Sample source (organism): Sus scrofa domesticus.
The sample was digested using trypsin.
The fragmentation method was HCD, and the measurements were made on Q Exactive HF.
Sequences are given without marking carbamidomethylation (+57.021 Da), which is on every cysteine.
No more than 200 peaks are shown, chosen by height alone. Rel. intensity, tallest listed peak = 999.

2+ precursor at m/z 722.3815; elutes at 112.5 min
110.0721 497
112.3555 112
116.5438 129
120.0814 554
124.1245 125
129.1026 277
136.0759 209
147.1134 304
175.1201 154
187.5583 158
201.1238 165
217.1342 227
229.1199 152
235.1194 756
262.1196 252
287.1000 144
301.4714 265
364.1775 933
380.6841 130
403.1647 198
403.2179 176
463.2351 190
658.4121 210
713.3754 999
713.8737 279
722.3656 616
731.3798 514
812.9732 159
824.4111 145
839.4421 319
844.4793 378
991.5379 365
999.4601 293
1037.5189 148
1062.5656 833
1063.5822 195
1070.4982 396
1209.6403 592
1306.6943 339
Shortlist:
  HPFAFLPFSAGPR (confidence 99%)
Mods: none; Theoretical neutral mass: 1442.7459 Da; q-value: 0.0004; Neutral mass: 1442.748 Da
Ion assignments: [(175.1201, "y1"), (731.3798, "y7"), (844.4793, "y8"), (991.5379, "y9"), (1062.5656, "y10"), (1209.6403, "y11"), (1306.6943, "y12"), (235.1194, "b2"), (713.3754, "b6"), (364.1775, "b3-H2O"), (463.2351, "int(PFAF)"), (110.0721, "H immonium"), (120.0814, "F immonium")]